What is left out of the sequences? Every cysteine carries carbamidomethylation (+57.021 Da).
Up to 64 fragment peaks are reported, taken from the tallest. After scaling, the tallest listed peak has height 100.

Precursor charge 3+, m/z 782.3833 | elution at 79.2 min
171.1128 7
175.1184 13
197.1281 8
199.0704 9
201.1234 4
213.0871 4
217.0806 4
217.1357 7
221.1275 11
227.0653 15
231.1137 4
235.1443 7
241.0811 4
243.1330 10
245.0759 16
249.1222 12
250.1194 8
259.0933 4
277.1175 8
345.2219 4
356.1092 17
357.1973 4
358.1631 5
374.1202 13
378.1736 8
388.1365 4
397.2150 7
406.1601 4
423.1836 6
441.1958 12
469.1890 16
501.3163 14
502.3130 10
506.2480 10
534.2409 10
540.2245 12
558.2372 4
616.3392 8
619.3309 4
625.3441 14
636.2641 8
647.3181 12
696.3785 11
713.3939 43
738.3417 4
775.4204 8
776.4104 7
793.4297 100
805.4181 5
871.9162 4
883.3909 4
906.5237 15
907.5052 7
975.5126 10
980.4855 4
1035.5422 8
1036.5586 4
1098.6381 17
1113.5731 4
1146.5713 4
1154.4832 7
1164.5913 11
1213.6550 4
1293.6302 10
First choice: EDELAVFTFEEELPAGNGHLK (very strong)
Mods: none
Precursor error: +2.5 ppm
Matched intensity: 57%
Bonds covered: 10 of 20
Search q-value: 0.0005
From protein: Aminopeptidase (DPMN_188354, A0A9D4DQQ9)
Location: 164-184
Neutral mass: 2344.128 Da
Stretches of unproven order: E1-D2, L4-A5, V6-F9, G16-K21
Assigned peaks:
171.1128 7 internal AV
175.1184 13 ?
197.1281 8 ?
199.0704 9 ?
201.1234 4 ?
213.0871 4 ?
217.0806 4 a2+
217.1357 7 ?
221.1275 11 internal FT-CO
227.0653 15 b2-H2O+
231.1137 4 internal FT-H2O
235.1443 7 ?
241.0811 4 internal EE-H2O
243.1330 10 internal EL
245.0759 16 b2+
249.1222 12 internal FT
250.1194 8 ?
259.0933 4 internal EE
277.1175 8 internal FE
345.2219 4 ?
356.1092 17 b3-H2O+
357.1973 4 ?
358.1631 5 ?
374.1202 13 b3+
378.1736 8 ?
388.1365 4 ?
397.2150 7 y8++
406.1601 4 internal FEE
423.1836 6 ?
441.1958 12 ?
469.1890 16 b4-H2O+
501.3163 14 ?
502.3130 10 ?
506.2480 10 ?
534.2409 10 internal PAGNGH
540.2245 12 b5-H2O+
558.2372 4 b5+
616.3392 8 ?
619.3309 4 ?
625.3441 14 y6+
636.2641 8 ?
647.3181 12 y12++
696.3785 11 y7+
713.3939 43 ?
738.3417 4 ?
775.4204 8 ?
776.4104 7 y8-NH3+
793.4297 100 y8+
805.4181 5 ?
871.9162 4 ?
883.3909 4 ?
906.5237 15 y9+
907.5052 7 ?
975.5126 10 ?
980.4855 4 ?
1035.5422 8 y10+
1036.5586 4 ?
1098.6381 17 ?
1113.5731 4 ?
1146.5713 4 y11-H2O+
1154.4832 7 ?
1164.5913 11 y11+
1213.6550 4 ?
1293.6302 10 y12+

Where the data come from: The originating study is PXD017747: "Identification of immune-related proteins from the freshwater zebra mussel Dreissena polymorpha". The sample was sourced from Dreissena polymorpha. Digestion was done with trypsin. Instrument for these spectra: Q Exactive HF.